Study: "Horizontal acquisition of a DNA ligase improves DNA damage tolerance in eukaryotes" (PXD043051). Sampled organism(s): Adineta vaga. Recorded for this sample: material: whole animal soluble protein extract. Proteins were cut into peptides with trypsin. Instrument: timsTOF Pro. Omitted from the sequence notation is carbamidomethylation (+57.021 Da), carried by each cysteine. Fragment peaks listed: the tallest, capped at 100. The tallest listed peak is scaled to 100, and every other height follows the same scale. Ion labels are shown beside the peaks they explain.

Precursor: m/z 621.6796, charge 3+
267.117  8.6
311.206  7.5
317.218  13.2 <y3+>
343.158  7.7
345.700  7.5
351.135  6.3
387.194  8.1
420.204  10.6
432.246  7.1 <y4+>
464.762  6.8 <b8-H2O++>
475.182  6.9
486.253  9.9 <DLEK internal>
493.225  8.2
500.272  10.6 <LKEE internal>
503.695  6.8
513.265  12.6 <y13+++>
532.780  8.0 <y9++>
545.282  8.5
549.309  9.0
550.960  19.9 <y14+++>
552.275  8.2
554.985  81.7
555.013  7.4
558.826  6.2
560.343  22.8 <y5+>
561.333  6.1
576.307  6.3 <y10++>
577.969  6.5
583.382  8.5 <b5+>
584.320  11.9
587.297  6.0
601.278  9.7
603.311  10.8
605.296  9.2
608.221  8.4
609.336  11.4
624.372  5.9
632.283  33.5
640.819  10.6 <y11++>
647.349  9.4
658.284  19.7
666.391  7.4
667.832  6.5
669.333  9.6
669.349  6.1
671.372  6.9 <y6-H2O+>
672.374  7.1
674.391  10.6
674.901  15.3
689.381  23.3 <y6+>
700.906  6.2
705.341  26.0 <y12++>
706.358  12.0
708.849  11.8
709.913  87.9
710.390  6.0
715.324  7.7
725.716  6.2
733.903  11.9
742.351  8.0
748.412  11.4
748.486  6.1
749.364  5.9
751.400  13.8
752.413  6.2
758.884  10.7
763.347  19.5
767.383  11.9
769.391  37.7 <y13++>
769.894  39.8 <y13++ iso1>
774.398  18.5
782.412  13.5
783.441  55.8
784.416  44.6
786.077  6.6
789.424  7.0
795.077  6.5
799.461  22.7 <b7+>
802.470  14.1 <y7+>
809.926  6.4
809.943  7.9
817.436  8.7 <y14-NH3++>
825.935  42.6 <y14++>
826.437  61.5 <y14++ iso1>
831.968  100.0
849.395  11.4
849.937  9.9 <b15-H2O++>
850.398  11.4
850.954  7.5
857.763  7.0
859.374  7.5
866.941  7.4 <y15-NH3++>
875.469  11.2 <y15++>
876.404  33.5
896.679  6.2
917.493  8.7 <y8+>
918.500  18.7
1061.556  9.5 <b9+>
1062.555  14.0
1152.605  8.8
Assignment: LVLKEESFDLEKDLGK (confidence 50%); else LVLKEESFDLEKDIGK (confidence 50%)